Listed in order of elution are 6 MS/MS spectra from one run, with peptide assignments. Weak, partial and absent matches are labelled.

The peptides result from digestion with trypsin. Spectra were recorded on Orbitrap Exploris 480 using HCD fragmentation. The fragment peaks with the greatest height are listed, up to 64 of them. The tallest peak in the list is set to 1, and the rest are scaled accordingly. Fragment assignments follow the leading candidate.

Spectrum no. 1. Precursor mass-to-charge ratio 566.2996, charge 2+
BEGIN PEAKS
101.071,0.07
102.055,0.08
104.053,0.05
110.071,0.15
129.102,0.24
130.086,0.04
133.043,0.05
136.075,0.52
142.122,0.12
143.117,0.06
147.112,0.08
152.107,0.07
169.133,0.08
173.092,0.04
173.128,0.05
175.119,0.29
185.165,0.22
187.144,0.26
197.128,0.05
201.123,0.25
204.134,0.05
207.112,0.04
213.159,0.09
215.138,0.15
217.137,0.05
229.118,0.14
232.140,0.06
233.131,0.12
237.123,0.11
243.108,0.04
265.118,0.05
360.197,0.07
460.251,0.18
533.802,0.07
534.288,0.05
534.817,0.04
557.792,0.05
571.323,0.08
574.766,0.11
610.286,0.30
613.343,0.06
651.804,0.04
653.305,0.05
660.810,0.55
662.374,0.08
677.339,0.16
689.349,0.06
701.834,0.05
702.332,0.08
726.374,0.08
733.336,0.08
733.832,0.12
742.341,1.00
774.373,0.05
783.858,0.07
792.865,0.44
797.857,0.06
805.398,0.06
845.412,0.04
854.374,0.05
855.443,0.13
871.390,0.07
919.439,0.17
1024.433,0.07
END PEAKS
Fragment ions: 175.119 y1 +R | 232.140 y2 +G | 360.197 y3 +Q | 677.339 y6 +GM[Oxidation]I | 805.398 y7 +Q | 919.439 y8 +N | 213.159 b2 +LV | 613.343 y6-CH4SO | 855.443 y8-CH4SO | 185.165 a2 | 557.792 prec-NH3 2+ | 101.071 Imm-Q | 104.053 Imm-M
Likeliest peptide: LVNQGM[Oxidation]IQGR (90%)
Bond coverage: 6 of 9

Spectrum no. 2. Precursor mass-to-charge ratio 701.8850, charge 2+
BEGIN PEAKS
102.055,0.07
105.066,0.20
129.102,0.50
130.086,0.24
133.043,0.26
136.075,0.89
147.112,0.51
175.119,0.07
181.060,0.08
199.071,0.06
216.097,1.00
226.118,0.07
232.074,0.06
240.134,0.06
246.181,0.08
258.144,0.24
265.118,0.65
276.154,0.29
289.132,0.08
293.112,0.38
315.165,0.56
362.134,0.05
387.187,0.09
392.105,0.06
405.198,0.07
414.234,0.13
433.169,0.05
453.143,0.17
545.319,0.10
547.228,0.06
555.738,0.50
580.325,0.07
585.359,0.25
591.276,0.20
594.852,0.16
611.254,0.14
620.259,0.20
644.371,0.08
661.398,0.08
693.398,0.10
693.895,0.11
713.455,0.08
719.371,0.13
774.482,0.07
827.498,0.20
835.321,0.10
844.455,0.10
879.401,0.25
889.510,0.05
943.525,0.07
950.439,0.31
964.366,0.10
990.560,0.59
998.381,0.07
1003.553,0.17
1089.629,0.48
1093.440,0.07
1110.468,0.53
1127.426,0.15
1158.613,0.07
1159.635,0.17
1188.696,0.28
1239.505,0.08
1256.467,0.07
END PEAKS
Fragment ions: 175.119 y1 +R | 661.398 y6 | 774.482 y7 +L | 889.510 y8 +D | 1003.553 y9 +N | 1159.635 y11 +GV | 580.325 y11 2+ | 644.371 y12 2+ +K | 226.118 b2-H2O
Likeliest peptide: DKGVNDLSSALKR (90%)
Bond coverage: 7 of 12
Probable co-eluting peptide: SQVVYNKPELVK, 2+, precursor 702.40. Ions: 147.112 y1 | 216.097 b2 | 246.181 y2 | 315.165 b3 | 414.234 b4 | 585.359 y5 | 713.455 y6 | 827.498 y7 | 990.560 y8 | 1089.629 y9 | 1158.613 b10 | 1188.696 y10

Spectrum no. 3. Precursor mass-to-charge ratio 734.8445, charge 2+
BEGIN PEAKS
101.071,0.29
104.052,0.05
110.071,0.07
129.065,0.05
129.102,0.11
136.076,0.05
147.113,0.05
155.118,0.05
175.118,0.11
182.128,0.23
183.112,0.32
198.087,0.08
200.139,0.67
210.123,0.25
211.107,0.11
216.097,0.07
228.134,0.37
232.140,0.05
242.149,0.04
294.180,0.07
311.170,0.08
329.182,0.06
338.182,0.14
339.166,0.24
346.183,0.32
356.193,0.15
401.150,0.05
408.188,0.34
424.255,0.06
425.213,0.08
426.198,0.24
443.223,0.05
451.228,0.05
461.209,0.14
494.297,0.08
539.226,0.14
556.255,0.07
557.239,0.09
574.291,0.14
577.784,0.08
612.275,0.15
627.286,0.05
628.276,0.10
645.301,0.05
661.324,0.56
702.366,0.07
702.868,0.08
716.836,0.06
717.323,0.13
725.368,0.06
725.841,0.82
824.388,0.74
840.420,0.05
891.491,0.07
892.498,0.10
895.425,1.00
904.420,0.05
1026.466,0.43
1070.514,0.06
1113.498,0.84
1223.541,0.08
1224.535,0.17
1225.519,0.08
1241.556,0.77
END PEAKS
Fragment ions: 175.118 y1 +R | 232.140 y2 +G | 346.183 y3 +N | 461.209 y4 +D | 574.291 y5 +L | 661.324 y6 +S | 824.388 y7 +Y | 895.425 y8 +A | 1026.466 y9 +M | 1113.498 y10 +S | 1241.556 y11 +Q | 228.134 b2 +QV | 356.193 b3 +Q | 443.223 b4 +S | 645.301 b6 +MA | 1223.541 y11-H2O | 1224.535 y11-NH3 | 612.275 y11-H2O 2+ | 210.123 b2-H2O | 211.107 b2-NH3 | 338.182 b3-H2O | 339.166 b3-NH3 | 425.213 b4-H2O | 426.198 b4-NH3 | 556.255 b5-H2O | 557.239 b5-NH3 | 627.286 b6-H2O | 628.276 b6-NH3 | 101.071 a1 | 200.139 a2 | 725.841 prec-H2O 2+ | 198.087 int QS-H2O | 216.097 int QS | 104.052 Imm-M | 136.076 Imm-Y
Likeliest peptide: QVQSMAYSLDNGR (99%)
Bond coverage: 11 of 12

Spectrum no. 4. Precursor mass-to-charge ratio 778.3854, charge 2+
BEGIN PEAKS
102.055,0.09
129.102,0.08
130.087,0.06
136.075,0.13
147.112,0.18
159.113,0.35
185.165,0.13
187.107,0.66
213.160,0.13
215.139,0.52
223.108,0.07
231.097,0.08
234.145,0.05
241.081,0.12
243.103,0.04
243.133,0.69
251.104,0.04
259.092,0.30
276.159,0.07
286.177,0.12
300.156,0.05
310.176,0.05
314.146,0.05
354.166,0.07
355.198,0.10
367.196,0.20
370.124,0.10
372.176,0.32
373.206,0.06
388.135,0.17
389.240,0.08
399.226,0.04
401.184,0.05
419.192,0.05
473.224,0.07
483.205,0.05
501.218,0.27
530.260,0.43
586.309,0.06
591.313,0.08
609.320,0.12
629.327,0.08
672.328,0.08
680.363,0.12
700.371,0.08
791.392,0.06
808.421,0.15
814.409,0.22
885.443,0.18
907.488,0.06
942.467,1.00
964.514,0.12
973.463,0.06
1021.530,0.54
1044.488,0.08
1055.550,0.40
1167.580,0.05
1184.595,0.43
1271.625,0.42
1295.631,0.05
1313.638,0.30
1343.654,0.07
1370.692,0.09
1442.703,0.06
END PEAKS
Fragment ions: 147.112 y1 +K | 310.176 y2 +Y | 367.196 y3 +G | 530.260 y4 +Y | 629.327 y5 +V | 700.371 y6 +A | 814.409 y7 +N | 885.443 y8 +A | 942.467 y9 +G | 1055.550 y10 +L | 1184.595 y11 +E | 1313.638 y12 +E | 243.133 b2 +IE | 372.176 b3 +E | 501.218 b4 +E | 129.102 y1-H2O | 130.087 y1-NH3 | 1295.631 y12-H2O | 354.166 b3-H2O | 483.205 b4-H2O | 215.139 a2 | 473.224 a4 | 231.097 int EE-CO | 241.081 int EE-H2O | 259.092 int EE | 300.156 int ELG | 314.146 int GANA | 370.124 int EEE-H2O | 388.135 int EEE | 102.055 Imm-E | 136.075 Imm-Y
Likeliest peptide: IEEELGANAVYGYK (99%)
Bond coverage: 12 of 13

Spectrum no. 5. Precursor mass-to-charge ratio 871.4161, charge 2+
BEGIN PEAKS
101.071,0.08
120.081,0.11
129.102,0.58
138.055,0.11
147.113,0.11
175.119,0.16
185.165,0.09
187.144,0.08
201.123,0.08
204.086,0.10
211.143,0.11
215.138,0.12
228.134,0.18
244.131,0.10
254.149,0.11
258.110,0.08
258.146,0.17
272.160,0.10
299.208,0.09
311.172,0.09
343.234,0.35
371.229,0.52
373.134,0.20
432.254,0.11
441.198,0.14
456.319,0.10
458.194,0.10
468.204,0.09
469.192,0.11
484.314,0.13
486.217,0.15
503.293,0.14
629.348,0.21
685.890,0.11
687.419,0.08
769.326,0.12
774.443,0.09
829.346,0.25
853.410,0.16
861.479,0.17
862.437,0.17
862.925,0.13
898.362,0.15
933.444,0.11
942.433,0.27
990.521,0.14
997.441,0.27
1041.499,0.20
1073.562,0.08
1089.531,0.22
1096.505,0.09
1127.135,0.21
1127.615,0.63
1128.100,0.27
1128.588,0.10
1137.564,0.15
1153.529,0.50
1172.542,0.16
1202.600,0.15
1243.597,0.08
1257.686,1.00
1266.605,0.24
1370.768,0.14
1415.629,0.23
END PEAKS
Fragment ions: 175.119 y1 +R | 432.254 y4 +GLS | 503.293 y5 +A | 687.419 y7 +AL | 774.443 y8 +S | 861.479 y9 +S | 990.521 y10 +E | 1137.564 y11 +M[Oxidation] | 1266.605 y12 +E | 215.138 b2 +IT | 1073.562 y11-CH4SO | 1202.600 y12-CH4SO | 311.172 b3-H2O | 187.144 a2 | 862.925 prec-NH3 2+ | 120.081 Imm-F
Likeliest peptide: ITNFEM[Oxidation]ESSALAGLSR (90%)
Bond coverage: 10 of 15
Probable co-eluting peptide: VAGVGDAMVLGTDYSMR, 2+, precursor 871.41. Ions: 228.134 b3 | 829.346 y7 | 942.433 y8 | 1041.499 y9 | 1172.542 y10 | 1415.629 y13

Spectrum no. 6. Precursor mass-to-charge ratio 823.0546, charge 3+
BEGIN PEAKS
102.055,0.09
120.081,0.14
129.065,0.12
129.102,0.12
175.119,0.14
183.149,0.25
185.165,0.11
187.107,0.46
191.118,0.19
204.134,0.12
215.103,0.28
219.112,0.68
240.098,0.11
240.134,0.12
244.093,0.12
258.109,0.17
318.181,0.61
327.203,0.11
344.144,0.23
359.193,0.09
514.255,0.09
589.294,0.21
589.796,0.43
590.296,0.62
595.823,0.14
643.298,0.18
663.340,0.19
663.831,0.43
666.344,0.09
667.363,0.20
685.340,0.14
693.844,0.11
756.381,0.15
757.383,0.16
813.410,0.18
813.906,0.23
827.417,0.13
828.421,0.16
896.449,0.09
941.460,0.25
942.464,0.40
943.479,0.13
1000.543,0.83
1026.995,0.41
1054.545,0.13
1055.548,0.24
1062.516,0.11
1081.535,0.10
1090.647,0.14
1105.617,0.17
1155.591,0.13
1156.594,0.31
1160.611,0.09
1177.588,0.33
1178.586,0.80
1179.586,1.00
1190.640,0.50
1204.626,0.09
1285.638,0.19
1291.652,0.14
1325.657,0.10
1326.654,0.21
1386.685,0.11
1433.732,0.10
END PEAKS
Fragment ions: 1160.611 y10 | 1291.652 y11 +M | 1026.995 y18 2+ | 1062.516 y19 2+ +A | 215.103 b2 +DV | 344.144 b3 +E | 129.102 y1-H2O | 187.107 a2 | 102.055 Imm-E
Likeliest peptide: DVEAPTYDDAVMEQIEEVSAKK (60%)
Probable co-eluting peptide: IVNEPTAAALAYGLDK, 2+, precursor 823.44. Ions: 327.203 b3 | 666.344 y6 | 1190.640 y12 | 1433.732 y14